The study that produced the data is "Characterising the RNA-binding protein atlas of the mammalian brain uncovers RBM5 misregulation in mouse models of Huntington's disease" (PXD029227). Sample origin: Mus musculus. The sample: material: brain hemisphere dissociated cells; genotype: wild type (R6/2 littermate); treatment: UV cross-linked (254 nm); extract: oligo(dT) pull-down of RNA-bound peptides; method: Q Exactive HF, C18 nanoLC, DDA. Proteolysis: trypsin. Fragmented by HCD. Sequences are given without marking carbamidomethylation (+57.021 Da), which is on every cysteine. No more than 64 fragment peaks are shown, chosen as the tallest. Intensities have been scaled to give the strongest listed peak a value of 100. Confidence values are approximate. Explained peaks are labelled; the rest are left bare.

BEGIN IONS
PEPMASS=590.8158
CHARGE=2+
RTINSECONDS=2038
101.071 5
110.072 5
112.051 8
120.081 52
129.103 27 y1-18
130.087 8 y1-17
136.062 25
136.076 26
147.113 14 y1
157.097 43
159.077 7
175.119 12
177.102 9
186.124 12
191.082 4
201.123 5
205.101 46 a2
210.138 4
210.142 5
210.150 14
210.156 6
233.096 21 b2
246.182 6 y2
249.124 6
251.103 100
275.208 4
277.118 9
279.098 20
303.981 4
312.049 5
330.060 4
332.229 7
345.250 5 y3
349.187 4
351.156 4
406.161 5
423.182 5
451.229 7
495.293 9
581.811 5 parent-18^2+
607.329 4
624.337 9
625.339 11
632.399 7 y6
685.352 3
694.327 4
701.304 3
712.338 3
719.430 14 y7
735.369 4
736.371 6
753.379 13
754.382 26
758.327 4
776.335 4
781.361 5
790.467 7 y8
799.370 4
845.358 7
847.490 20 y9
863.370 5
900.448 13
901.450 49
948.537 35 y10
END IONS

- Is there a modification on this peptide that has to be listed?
  No, there is none to report.

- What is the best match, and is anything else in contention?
  TMTGASSSLVVK
ID confidence: 99%
Alternatives: nothing close